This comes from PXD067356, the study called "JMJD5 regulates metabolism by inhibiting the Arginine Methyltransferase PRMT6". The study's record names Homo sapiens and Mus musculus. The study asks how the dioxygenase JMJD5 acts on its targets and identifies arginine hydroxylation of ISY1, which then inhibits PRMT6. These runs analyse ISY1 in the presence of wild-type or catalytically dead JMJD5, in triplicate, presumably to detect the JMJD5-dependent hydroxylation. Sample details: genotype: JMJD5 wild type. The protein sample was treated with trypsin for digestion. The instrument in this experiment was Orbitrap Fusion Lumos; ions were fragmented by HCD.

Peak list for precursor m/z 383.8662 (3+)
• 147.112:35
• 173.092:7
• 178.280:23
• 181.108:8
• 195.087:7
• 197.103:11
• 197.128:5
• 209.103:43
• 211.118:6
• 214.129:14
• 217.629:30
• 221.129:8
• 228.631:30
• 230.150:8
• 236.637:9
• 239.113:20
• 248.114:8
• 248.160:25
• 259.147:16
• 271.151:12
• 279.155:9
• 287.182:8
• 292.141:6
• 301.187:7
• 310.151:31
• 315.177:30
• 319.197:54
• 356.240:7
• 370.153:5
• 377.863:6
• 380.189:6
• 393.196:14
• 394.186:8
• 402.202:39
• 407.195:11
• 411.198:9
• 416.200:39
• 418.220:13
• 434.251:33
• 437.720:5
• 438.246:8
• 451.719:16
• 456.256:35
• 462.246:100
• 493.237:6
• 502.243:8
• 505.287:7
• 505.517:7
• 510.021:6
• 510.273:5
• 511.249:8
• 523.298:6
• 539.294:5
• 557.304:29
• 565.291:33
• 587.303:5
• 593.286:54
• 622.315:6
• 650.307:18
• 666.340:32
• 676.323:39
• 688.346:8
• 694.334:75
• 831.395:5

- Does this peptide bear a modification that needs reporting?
  No, nothing to report.

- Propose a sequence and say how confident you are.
  GRTFMTHATK, near certain

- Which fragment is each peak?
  {"147.112": "y1", "248.160": "y2", "319.197": "y3", "456.256": "y4", "228.631": "y4++", "557.304": "y5", "279.155": "y5++", "688.346": "y6", "214.129": "b2", "315.177": "b3", "462.246": "b4", "593.286": "b5", "694.334": "b6", "831.395": "b7", "416.200": "b7++", "451.719": "b8++", "502.243": "b9++", "230.150": "y2-H2O", "301.187": "y3-H2O", "438.246": "y4-H2O", "539.294": "y5-H2O", "197.103": "b2-NH3", "676.323": "b6-H2O", "407.195": "b7-H2O++", "493.237": "b9-H2O++", "287.182": "a3", "434.251": "a4", "565.291": "a5", "666.340": "a6", "377.863": "precursor-H2O+++", "173.092": "internal AT", "181.108": "internal HA-CO", "209.103": "internal HA", "211.118": "internal TH-CO", "239.113": "internal TH", "292.141": "internal THA-H2O", "310.151": "internal THA", "370.153": "internal MTH", "411.198": "internal THAT"}